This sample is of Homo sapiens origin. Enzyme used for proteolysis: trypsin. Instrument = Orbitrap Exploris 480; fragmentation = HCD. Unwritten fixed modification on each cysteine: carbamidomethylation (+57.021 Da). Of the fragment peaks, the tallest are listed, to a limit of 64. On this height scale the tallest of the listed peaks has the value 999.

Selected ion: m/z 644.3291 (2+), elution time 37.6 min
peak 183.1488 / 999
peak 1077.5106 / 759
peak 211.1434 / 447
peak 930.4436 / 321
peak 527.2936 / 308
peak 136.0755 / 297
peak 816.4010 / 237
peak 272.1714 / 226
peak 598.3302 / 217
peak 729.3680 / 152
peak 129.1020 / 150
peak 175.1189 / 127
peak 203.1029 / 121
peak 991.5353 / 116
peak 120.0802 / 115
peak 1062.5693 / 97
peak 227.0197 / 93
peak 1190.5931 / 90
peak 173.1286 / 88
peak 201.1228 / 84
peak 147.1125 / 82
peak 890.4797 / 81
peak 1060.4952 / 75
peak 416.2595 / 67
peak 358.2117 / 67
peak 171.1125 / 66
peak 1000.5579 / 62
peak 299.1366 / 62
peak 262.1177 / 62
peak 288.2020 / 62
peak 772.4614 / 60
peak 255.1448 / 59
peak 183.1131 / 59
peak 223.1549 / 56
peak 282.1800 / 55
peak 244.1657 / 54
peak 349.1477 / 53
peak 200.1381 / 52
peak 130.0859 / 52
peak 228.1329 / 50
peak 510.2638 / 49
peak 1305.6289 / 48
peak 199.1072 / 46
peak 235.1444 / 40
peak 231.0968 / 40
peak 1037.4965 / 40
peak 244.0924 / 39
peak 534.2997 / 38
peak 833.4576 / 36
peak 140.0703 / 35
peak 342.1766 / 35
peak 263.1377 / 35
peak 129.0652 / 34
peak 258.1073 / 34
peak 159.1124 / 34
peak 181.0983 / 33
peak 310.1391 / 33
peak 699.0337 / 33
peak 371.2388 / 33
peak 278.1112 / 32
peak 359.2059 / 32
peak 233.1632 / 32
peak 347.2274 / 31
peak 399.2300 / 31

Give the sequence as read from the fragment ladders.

The uncharged mass of the precursor at m/z 644.3291 (2+) is 1286.644 Da.

y ladder from the C-terminus, baseline water + proton = 19.018:
y1 175.1189: +156.1011 = R
y2 272.1714: +97.0525 = P
y3 359.2059: +87.0345 = S
y5 527.2936: +168.0877 = a gap consistent with A + P
y6 598.3302: +71.0366 = A
y7 729.3680: +131.0378 = M
y8 816.4010: +87.0330 = S
y9 930.4436: +114.0426 = N
y10 1077.5106: +147.0670 = F
y11 1190.5931: +113.0825 = L/I
From: last y ion; to: whole peptide (MH+); difference: 97.06 = P

For the b series, read from the N-terminus and start from a proton (1.007):
b2 211.1434: +210.1361 = a gap consistent with L/I + P
b3 358.2117: +147.0683 = F

Together the steps give PLFNSMA{168.0877}SPR, with each open stretch written as its mass. L stands for leucine or isoleucine, which have the same mass.

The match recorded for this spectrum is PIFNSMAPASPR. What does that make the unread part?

168.0877 Da is PA, whose residues add up to 168.090.
Total: 1286.644 Da calculated, 1286.644 Da from the precursor.

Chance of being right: 99%
Marked peaks:
y1: 175.1189
y2: 272.1714
y3: 359.2059
y5: 527.2936
y6: 598.3302
y7: 729.3680
y8: 816.4010
y9: 930.4436
y10: 1077.5106
y11: 1190.5931
b2: 211.1434
b3: 358.2117
y2-17: 255.1448
y3-17: 342.1766
y5-17: 510.2638
y10-17: 1060.4952
a2: 183.1488
int(FN): 262.1177
int(FNS): 349.1477
imm. F: 120.0802